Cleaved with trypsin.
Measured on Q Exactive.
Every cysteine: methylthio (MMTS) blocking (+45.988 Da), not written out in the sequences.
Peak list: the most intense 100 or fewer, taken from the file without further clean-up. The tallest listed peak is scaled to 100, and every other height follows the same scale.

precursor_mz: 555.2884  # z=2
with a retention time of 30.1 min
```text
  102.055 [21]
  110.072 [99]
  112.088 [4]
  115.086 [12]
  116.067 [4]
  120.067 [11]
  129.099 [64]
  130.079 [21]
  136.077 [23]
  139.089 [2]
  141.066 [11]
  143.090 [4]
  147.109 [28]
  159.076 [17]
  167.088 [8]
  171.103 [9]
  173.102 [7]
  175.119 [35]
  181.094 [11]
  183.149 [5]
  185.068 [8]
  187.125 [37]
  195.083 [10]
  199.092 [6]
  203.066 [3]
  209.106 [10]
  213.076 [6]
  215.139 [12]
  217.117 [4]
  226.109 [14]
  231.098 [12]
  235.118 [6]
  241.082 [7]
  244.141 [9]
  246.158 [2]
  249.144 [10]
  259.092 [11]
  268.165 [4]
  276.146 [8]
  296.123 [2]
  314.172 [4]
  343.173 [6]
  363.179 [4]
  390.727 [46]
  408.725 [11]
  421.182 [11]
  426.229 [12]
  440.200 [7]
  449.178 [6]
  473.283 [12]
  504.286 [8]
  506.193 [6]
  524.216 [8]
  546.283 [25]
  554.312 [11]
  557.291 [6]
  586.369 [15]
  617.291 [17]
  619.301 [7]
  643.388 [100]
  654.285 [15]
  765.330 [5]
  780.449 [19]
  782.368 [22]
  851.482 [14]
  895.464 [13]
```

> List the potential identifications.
{"EEAHGLINAR": 0.99}

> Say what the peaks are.
643.388 y6 | 110.072 H immonium | 390.727 y7 2+ | 175.119 y1 | 546.283 prec-H2O 2+ | 102.055 a1 | 780.449 y7 | 586.369 y5 | 851.482 y8 | 231.098 a2 | 473.283 y4 | 259.092 b2 | 209.106 internal AH | 524.216 b5 | 241.082 b2-H2O | 343.173 y3-NH3 | 449.178 b4-H2O | 112.088 R-NH3 immonium | 246.158 y2

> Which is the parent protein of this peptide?
Fumarate reductase flavoprotein subunit (F9I23_07635, A0A626NCS5), residues 130 to 139 (shared; other genes: 18).